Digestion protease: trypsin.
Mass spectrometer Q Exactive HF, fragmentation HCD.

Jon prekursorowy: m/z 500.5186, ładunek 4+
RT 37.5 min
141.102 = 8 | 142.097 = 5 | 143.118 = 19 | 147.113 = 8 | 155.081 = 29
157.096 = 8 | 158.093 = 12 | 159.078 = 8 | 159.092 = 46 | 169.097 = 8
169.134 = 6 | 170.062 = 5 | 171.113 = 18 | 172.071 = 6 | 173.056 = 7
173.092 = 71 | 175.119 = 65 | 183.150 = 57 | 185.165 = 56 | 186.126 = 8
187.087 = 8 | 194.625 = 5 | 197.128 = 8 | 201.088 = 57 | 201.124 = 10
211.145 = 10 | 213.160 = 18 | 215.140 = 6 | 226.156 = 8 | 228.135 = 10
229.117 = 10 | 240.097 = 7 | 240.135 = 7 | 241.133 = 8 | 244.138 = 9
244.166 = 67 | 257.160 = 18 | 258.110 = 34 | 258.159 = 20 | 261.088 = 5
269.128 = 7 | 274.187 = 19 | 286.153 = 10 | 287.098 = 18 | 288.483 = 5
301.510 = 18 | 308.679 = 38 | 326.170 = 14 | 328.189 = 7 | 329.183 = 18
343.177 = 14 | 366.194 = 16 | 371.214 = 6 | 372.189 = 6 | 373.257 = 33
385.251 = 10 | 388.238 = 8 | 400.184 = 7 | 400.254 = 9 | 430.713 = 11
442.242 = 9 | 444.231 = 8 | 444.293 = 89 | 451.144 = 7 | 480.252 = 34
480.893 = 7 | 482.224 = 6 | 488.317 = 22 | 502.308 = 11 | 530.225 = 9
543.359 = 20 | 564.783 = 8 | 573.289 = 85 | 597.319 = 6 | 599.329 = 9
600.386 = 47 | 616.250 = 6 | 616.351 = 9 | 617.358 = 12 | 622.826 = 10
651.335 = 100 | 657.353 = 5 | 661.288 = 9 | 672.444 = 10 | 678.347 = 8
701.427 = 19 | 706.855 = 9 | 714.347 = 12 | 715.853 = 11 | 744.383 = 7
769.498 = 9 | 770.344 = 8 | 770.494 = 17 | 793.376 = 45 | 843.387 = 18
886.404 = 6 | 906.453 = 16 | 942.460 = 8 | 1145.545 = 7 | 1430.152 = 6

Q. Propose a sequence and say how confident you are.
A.
- VLDGNLGKEGDEATGVAVVR, very strong, 99%

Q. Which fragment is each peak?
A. 651.34: b7-H2O, 444.29: y4, 175.12: y1, 185.17: a2, 600.39: y6, 373.26: y3, 543.36: y5, 701.43: y7, 274.19: y2, 213.16: b2, 329.18: ATGV internal, 287.10: DGN internal, 257.16: y2-NH3, 158.09: y1-NH3, 228.14: GVA internal, 444.23: y13 3+, 328.19: b3, 400.18: LDGN internal, 372.19: GKEG internal, 482.22: b5-NH3
Looks chimeric with: KKDGVEAPALTLVR (3+, m/z 499.63): 488.32: y4, 657.35: b6, 672.44: y6, 769.50: y7